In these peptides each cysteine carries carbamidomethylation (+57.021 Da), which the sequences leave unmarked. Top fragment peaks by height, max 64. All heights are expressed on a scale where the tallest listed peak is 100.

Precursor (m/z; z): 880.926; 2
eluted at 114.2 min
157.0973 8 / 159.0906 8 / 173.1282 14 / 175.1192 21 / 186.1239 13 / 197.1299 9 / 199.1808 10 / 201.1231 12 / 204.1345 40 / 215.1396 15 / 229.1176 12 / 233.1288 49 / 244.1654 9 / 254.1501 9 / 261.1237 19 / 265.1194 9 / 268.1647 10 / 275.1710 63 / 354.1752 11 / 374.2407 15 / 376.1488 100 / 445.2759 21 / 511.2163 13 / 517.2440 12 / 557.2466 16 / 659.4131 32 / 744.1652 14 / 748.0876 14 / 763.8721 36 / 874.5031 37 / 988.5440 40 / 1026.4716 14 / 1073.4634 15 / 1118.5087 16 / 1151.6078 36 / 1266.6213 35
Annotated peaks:
internal PYD	376.1488
y3+	275.1710
internal PY-CO	233.1288
y11+	988.5440
y2+	204.1345
y10+	874.5031
y15++	763.8721
y12+	1151.6078
y13+	1266.6213
y7+	659.4131
y5+	445.2759
internal PY	261.1237
internal TL	215.1396
y4+	374.2407
y2-H2O+	186.1239
internal TL-H2O	197.1299
Best candidate: FSPYDYNGGTTLAVAGK
Chance of being right: 0.99
PTMs: none | Explained intensity: 69% | Backbone bonds with an ion: 10 of 16 | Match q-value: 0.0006 | Measured neutral mass: 1759.837 Da | Order not shown by the fragments: F1-S2, P3-Y4, G8-T10, T11-L12, G16-K17

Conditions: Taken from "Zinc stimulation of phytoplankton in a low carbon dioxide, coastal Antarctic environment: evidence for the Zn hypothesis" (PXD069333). Sample conditions: organism: marine phytoplankton community (marine metagenome); material: seawater particulate biomass on GFF filter; setting: coastal Antarctic surface ocean, shipboard incubation; treatment: unamended control. enzyme=trypsin. These spectra were measured on Orbitrap Fusion.